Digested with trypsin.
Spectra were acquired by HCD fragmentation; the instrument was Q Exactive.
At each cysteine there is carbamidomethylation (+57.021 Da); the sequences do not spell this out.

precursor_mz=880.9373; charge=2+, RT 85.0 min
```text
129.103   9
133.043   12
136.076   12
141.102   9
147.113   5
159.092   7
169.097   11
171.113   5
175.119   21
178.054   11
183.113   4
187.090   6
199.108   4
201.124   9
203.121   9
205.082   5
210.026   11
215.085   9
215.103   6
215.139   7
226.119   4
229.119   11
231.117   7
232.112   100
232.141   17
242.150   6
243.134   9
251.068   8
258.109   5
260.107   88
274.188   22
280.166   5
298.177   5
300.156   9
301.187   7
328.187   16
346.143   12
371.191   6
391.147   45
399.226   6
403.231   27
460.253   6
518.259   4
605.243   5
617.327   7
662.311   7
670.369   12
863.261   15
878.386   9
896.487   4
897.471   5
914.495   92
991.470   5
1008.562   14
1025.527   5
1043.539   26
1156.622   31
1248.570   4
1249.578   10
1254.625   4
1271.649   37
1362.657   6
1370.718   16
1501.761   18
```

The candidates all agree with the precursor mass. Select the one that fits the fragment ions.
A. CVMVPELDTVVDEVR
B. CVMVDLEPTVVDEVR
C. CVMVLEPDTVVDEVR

B
Ion matches (b and y): 10 for A, 14 for B and 10 for C.

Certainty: 99%
Matched peaks:
a2 232.112
y8 914.495
b2 260.107
b3 391.147
y11 1271.649
y10 1156.622
y3 403.231
y9 1043.539
y2 274.188
y1 175.119
y13 1501.761
internal VDL 328.187
y12 1370.718
a1 133.043
internal MVD 346.143
internal DL 229.119
internal TV 201.124
internal VM-CO 203.121
internal LE 243.134
y5 617.327
internal LE-CO 215.139
internal VM 231.117
internal VD 215.103
b5 605.243
internal PTV-H2O 280.166
y8-NH3 897.471
y9-H2O 1025.527
internal PT-CO 171.113
internal PTV 298.177
internal TV-H2O 183.113
y8-H2O 896.487
y4 518.259
internal PT 199.108
y11-NH3 1254.625